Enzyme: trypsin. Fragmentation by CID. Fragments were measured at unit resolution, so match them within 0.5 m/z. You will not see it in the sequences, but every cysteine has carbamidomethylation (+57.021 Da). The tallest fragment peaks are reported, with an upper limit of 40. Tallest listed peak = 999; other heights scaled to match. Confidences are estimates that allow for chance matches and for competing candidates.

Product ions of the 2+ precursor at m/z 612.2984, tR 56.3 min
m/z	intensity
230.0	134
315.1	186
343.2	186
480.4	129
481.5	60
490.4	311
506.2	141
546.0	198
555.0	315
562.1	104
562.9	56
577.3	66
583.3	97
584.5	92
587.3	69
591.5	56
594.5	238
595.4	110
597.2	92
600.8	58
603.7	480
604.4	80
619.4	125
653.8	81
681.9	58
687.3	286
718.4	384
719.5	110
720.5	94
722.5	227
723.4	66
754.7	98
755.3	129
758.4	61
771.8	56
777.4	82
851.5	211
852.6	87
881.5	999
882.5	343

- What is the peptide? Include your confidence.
  DGGIYVENATGK
Probability correct: 0.99
Other possibilities: none in contention

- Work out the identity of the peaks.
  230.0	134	b3+
315.1	186	a4+
343.2	186	b4+
480.4	129	n/a
481.5	60	n/a
490.4	311	y5+
506.2	141	b5+
546.0	198	y11-H2O++
555.0	315	y11++
562.1	104	n/a
562.9	56	n/a
577.3	66	a6+
583.3	97	n/a
584.5	92	n/a
587.3	69	b6-H2O+
591.5	56	n/a
594.5	238	n/a
595.4	110	n/a
597.2	92	n/a
600.8	58	n/a
603.7	480	precursor-H2O++
604.4	80	n/a
619.4	125	y6+
653.8	81	n/a
681.9	58	n/a
687.3	286	n/a
718.4	384	y7+
719.5	110	y7+ M+1
720.5	94	n/a
722.5	227	n/a
723.4	66	n/a
754.7	98	n/a
755.3	129	n/a
758.4	61	n/a
771.8	56	n/a
777.4	82	n/a
851.5	211	n/a
852.6	87	n/a
881.5	999	y8+
882.5	343	y8+ M+1

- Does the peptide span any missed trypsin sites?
  No missed cleavages.

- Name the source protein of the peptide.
  Na+/alanine symporter family protein (NWMN_0883, A0A0H3K7V2), residues 358 to 369.

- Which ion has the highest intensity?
  The m/z 881.5 peak is y8+, meaning the last 8 residues (YVENATGK), charge 1+.

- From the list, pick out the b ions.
  b3, b4 and b5.